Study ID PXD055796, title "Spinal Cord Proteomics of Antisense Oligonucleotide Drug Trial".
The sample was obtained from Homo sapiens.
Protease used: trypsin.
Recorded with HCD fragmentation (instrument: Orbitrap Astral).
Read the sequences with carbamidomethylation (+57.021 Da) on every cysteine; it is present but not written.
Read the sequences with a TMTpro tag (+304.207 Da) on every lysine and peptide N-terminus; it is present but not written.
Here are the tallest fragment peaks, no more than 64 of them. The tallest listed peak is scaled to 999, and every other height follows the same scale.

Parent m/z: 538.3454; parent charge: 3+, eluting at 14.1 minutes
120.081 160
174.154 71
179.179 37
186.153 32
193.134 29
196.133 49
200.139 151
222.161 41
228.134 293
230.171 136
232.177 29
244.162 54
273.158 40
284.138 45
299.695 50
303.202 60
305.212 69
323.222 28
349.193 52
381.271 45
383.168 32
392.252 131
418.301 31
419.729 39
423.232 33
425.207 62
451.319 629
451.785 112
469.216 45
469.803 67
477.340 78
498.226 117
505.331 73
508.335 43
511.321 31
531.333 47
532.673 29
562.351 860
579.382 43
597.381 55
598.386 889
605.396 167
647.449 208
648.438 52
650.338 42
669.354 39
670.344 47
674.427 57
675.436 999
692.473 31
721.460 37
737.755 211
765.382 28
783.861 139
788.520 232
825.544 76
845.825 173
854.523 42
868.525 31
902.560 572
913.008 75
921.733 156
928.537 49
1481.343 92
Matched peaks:
- imm. F, 120.081
- internal-LN-CO, 200.139
- internal-LN, 228.134
- y2^2, 299.695
- intact tag, 305.212
- b1, 392.252
- y1, 451.319
- y5^2, 469.803
- a2, 477.340
- b2, 505.331
- p-NH3^3, 532.673
- b3, 562.351
- y2, 598.386
- b4, 675.436
- b5, 788.520
- b6, 902.560
Candidate peptides:
1. SIGILNIFK (very high, 99%)
Molecular formula: C64[13C]14H131N13[15N]4O18
Mass error: -4.0 ppm
Bond coverage: 8 of 8
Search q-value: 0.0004
Species: Homo sapiens
Precursor neutral mass: 1612.014 Da
Residues the ladder does not order: none